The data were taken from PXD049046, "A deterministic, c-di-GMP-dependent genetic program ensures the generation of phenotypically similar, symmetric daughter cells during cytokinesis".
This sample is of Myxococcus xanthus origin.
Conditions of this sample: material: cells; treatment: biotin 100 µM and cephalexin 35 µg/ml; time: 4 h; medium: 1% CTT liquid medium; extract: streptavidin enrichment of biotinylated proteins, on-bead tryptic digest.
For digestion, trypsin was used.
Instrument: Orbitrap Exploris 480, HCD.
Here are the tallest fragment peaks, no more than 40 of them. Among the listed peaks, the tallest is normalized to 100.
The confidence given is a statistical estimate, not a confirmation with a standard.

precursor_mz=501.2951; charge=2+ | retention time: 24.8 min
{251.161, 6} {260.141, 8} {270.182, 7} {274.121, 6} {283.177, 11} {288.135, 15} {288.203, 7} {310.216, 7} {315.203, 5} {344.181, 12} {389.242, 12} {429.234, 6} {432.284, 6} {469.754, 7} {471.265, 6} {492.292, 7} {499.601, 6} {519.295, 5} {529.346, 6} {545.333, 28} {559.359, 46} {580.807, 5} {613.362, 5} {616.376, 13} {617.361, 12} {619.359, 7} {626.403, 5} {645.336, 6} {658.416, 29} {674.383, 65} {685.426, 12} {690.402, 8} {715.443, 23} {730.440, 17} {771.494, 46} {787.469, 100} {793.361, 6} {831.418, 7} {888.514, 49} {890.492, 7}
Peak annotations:
y3 +LEK 389.242
y5 +GV 545.333
y6 +L 658.416
y7 +L 771.494
b3 +TEL 344.181
b6 +LGV 613.362
p-H2O 2+ 492.292
int(LGV) 270.182
Best match: TELLGVLEK
Conf.: strong, 95%
Chemical formula: C45H80N10O15; Share of listed intensity explained: 23%; Bonds covered: 4 of 8; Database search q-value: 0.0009; Neutral mass: 1000.576 Da; Order taken from the database: T1-E2, G5-V6, L7-K9